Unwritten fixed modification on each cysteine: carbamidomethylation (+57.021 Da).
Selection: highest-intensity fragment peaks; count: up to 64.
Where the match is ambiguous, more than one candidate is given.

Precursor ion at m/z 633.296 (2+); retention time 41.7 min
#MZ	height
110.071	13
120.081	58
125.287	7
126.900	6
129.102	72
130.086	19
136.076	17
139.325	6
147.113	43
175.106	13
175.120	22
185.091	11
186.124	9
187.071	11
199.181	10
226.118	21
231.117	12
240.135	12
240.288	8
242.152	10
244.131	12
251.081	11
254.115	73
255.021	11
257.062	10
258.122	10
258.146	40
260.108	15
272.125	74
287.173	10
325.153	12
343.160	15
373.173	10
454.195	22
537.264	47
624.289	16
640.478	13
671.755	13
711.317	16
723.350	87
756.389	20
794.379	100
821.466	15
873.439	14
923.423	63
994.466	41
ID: RDAEAWFNEK (fairly confident)
Mods: none
Formula: C56H80N16O18
Matched intensity: 62%
Observed mass: 1264.577 Da
Residues whose order the peaks leave open: R1-D2, F7-E9
Annotated peaks: Imm-F = 120.08, y1-H2O+ = 129.10, y1-NH3+ = 130.09, y1+ = 147.11, int DA = 187.07, int AW = 258.12, y2-H2O+ = 258.15, b5++ = 272.13, y3-NH3+ = 373.17, y4+ = 537.26, p-H2O++ = 624.29, b6-H2O+ = 711.32, y5+ = 723.35, y6+ = 794.38, y7+ = 923.42, y8+ = 994.47

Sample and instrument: Organism: Homo sapiens. Proteolysis: trypsin. Dissociation method: HCD.